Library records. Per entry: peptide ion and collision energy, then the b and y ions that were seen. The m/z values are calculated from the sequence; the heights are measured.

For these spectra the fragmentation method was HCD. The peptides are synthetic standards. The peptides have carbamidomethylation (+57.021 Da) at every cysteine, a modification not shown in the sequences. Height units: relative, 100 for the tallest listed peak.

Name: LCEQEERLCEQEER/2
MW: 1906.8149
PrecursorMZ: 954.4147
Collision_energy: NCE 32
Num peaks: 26
175.119 92 y1
274.122 35 b2
304.162 100 y2
403.165 12 b3
433.204 8 y3
531.223 5 b4
560.264 46 y8^2+
561.263 41 y4
624.786 52 y9^2+
660.266 7 b5
689.307 5 y10^2+
690.305 12 y5
753.336 52 y11^2+
802.838 3 b12^2+
817.857 15 y12^2+
850.336 25 y6
897.873 9 y13^2+
945.409 46 b7
963.420 29 y7
1058.494 8 b8
1119.521 3 y8
1218.524 4 b9
1347.567 24 b10
1475.625 8 b11
1604.668 31 b12
1733.711 19 b13

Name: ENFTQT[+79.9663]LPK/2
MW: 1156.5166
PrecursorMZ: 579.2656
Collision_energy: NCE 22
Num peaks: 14
147.113 7 y1
244.093 37 b2
244.166 100 y2
357.250 16 y3
384.189 5 y6^2+
391.161 11 b3
457.723 40 y7^2+
492.209 5 b4
514.744 5 y8^2+
538.264 28 y4
666.322 43 y5
767.370 77 y6
914.438 47 y7
1011.418 3 b8

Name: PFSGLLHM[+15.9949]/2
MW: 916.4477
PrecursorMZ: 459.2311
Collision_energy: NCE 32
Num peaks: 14
166.053 62 y1
245.128 42 b2
303.112 100 y2
332.160 10 b3
376.708 6 b7^2+
389.182 12 b4
416.196 23 y3
502.266 16 b5
529.280 7 y4
586.302 12 y5
615.350 10 b6
673.334 63 y6
752.409 3 b7
820.402 38 y7

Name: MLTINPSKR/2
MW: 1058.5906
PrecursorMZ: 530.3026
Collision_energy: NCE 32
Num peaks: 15
175.119 21 y1
245.132 35 b2
301.174 9 y5^2+
303.214 2 y2
346.180 24 b3
357.716 5 y6^2+
408.240 39 y7^2+
459.264 2 b4
464.782 19 y8^2+
487.299 53 y4
573.307 1 b5
601.342 69 y5
714.426 39 y6
815.473 100 y7
928.557 17 y8

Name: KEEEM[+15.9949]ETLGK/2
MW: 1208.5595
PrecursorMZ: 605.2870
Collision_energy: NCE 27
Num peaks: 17
147.113 27 y1
204.134 81 y2
258.145 9 b2
317.218 29 y3
387.187 12 b3
418.266 18 y4
447.181 7 b7^2+
516.230 8 b4
547.309 11 y5
694.344 13 y6
792.308 18 b6
823.387 22 y7
893.356 18 b7
952.429 65 y8
1006.440 52 b8
1063.461 20 b9
1081.472 100 y9

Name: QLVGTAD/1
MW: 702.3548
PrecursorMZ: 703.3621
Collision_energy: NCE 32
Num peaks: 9
134.045 18 y1
205.082 24 y2
242.150 100 b2
341.218 29 b3
363.151 19 y4
398.240 18 b4
462.219 34 y5
499.287 20 b5
570.325 28 b6

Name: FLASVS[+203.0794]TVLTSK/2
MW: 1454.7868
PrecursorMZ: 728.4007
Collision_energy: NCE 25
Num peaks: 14
147.113 2 y1
234.145 7 y2
261.160 100 b2
332.197 30 b3
335.193 15 y3
419.229 11 b4
448.277 18 y4
518.297 9 b5
547.345 9 y5
648.393 15 y6
938.504 26 y7
1037.573 10 y8
1124.604 27 y9
1195.642 46 y10

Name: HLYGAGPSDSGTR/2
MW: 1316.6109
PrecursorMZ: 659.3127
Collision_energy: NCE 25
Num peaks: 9
251.150 92 b2
414.214 17 b3
420.220 17 y4
542.272 8 b5
776.353 17 y8
898.405 8 b9
904.412 33 y10
1067.475 100 y11
1180.559 8 y12

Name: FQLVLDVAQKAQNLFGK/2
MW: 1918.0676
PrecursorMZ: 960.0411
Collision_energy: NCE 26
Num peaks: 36
147.113 5 y1
204.134 37 y2
276.134 78 b2
351.203 60 y3
389.218 100 b3
464.287 16 y4
488.287 61 b4
578.330 25 y5
601.371 22 b5
602.346 3 y11^2+
671.380 3 b12^2+
706.388 23 y6
716.398 60 b6
728.401 20 b13^2+
765.936 40 y14^2+
777.425 46 y7
784.943 19 b14^2+
815.466 27 b7
822.478 70 y15^2+
858.478 9 b15^2+
886.503 28 b8
905.520 35 y8
1014.562 13 b9
1033.579 43 y9
1104.616 85 y10
1142.657 9 b10
1203.684 37 y11
1213.694 14 b11
1318.711 64 y12
1341.753 14 b12
1431.795 70 y13
1455.795 3 b13
1530.864 20 y14
1568.880 13 b14
1643.948 13 y15
1715.948 8 b15

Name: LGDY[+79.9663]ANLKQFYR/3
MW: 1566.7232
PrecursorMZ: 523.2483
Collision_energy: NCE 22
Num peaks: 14
171.113 6 b2
286.140 2 b3
338.182 1 y2
371.206 1 y5^2+
485.251 3 y3
520.288 2 y8^2+
542.247 1 b9^2+
613.309 9 y4
641.803 7 y9^2+
699.316 31 y10^2+
714.249 2 b6
727.827 100 y11^2+
741.404 2 y5
827.333 2 b7

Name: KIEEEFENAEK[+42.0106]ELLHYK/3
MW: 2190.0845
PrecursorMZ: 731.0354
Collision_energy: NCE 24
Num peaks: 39
147.113 13 y1
242.186 10 b2
310.176 34 y2
337.205 2 y5^2+
371.229 10 b3
447.235 36 y3
486.779 24 y7^2+
500.271 4 b4
510.238 11 b8^2+
545.756 17 b9^2+
551.301 15 y8^2+
560.319 27 y4
586.819 17 y9^2+
610.278 3 b10^2+
629.314 10 b5
643.841 14 y10^2+
673.403 23 y5
695.330 13 b11^2+
708.362 4 y11^2+
759.852 25 b12^2+
776.383 14 b6
781.896 13 y12^2+
802.446 39 y6
816.394 8 b13^2+
846.417 16 y13^2+
905.425 26 b7
910.939 32 y14^2+
941.465 46 b15^2+
972.551 45 y7
975.460 99 y15^2+
1019.468 24 b8
1022.997 26 b16^2+
1032.002 100 y16^2+
1090.505 16 b9
1101.594 29 y8
1172.631 11 y9
1219.548 20 b10
1286.674 10 y10
1518.696 3 b12

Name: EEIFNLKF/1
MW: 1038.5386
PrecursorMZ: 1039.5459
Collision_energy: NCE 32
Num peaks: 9
259.092 86 b2
294.181 59 y2
372.177 100 b3
407.265 16 y3
519.245 23 b4
521.308 16 y4
633.288 49 b5
668.377 20 y5
746.372 28 b6

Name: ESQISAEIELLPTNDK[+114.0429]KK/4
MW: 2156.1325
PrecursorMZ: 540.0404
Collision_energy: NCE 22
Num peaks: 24
147.113 2 y1
345.140 4 b3
353.205 4 y8^3+
424.235 2 y6^2+
433.914 2 y10^3+
458.225 7 b4
471.608 14 y11^3+
472.762 100 y7^2+
514.623 5 y12^3+
529.304 48 y8^2+
538.302 4 y13^3+
567.312 6 y14^3+
585.846 62 y9^2+
605.007 2 y15^3+
616.294 13 b6
650.367 88 y10^2+
706.909 31 y11^2+
745.336 35 b7
771.430 11 y12^2+
806.949 5 y13^2+
858.420 7 b8
944.516 10 y7
987.463 8 b9
1100.547 3 b10